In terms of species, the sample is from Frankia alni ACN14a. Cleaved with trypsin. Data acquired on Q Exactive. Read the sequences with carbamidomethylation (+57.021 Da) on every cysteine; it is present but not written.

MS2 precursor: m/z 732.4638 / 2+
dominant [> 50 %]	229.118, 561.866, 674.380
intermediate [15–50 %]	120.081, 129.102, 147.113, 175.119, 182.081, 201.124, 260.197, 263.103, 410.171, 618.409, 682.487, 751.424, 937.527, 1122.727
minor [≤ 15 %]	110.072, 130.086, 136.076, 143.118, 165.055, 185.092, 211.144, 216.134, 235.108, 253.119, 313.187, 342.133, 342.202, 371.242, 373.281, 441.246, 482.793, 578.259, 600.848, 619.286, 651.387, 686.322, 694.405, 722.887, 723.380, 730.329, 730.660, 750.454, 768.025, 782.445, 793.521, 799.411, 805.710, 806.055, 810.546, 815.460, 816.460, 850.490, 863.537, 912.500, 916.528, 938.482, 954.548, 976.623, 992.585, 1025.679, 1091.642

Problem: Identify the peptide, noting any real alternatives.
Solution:
- VELPSKQPIVLLK: very strong

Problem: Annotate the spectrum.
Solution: 229.118 is b2 | 561.866 is y10++ | 1122.727 is y10 | 618.409 is y11++ | 682.487 is y6 | 201.124 is a2 | 147.113 is y1 | 129.102 is y1-H2O | 260.197 is y2 | 313.187 is int(PSK) | 373.281 is y3 | 441.246 is int(PSKQ) | 342.202 is b3 | 793.521 is y7-NH3 | 810.546 is y7 | 130.086 is y1-NH3 | 1025.679 is y9 | 1091.642 is b10 | 782.445 is b7 | 651.387 is int(PSKQPI) | 211.144 is int(LP) | 216.134 is int(SK) | 185.092 is int(PS) | 992.585 is b9

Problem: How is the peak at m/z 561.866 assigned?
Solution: m/z 561.866: y10++, the last 10 residues (PSKQPIVLLK), charge 2+.

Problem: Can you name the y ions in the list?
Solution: y1, y2, y3, y6, y7, y9, y10 and y11.